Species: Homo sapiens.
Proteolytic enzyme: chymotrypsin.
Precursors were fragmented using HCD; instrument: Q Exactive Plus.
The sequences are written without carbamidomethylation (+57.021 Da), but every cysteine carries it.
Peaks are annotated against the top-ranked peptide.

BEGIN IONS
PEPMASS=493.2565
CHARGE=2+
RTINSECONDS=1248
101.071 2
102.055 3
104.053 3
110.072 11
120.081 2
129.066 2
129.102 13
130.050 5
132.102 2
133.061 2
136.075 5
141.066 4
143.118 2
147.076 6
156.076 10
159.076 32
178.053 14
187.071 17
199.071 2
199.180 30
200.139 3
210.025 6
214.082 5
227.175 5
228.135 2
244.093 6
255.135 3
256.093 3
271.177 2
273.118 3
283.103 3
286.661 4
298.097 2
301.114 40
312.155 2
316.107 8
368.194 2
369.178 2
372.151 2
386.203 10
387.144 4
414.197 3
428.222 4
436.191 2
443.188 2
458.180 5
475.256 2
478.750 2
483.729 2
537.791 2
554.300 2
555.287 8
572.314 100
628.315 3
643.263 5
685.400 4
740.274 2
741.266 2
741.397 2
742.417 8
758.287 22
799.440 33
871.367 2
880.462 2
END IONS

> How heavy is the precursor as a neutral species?
Neutral mass: 984.498 Da; formula: (m/z − 1.00728) × 2.

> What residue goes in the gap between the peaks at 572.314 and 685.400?
The difference is 113.086, which corresponds to leucine or isoleucine (L/I), residue mass 113.084.

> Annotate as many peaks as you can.
101.071 -> Q immonium, 129.066 -> y1-H2O+, 130.050 -> y1-NH3+, 147.076 -> y1+, 159.076 -> a2+, 187.071 -> b2+, 228.135 -> int GGI, 244.093 -> b3+, 273.118 -> a4+, 283.103 -> b4-H2O+, 286.661 -> y5++, 301.114 -> b4+, 386.203 -> a5+, 414.197 -> b5+, 554.300 -> y5-H2O+, 555.287 -> y5-NH3+, 572.314 -> y5+, 685.400 -> y6+, 742.417 -> y7+, 799.440 -> y8+

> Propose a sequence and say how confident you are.
DAGGIPRTAQ - 99%

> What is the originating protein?
Calcium/calmodulin-dependent protein kinase type II subunit alpha (CAMK2A, Q9UQM7), residues 439 to 448.

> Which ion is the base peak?
The peak at m/z 572.314 is assigned to y5+, which represents the last 5 residues (PRTAQ), charge 1+.